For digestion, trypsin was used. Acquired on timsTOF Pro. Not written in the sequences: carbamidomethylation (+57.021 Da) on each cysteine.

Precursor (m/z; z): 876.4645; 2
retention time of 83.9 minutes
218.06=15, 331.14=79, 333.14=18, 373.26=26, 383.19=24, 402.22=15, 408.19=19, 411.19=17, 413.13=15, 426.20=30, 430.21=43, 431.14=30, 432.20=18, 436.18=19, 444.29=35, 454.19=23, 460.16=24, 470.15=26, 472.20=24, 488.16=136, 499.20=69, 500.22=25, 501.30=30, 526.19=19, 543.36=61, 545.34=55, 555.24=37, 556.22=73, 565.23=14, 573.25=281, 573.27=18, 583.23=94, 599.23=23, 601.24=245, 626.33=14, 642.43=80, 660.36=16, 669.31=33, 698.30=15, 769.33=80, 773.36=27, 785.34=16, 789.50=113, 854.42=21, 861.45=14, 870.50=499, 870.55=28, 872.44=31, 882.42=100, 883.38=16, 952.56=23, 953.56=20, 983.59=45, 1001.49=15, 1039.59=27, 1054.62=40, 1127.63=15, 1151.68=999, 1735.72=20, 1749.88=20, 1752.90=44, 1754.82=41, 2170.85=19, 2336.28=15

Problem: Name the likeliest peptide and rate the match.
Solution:
  GDEEGIPAIPIDISGIR (99%)

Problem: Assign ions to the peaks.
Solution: {"y5+": 545.34, "y6+": 660.36, "y8+": 870.50, "y9+": 983.59, "y10+": 1054.62, "y11+": 1151.68, "b4+": 431.14, "b5+": 488.16, "b6+": 601.24, "b7+": 698.30, "b8+": 769.33, "b9+": 882.42, "b4-H2O+": 413.13, "b5-H2O+": 470.15, "b6-H2O+": 583.23, "a5+": 460.16, "a6+": 573.25, "a9+": 854.42}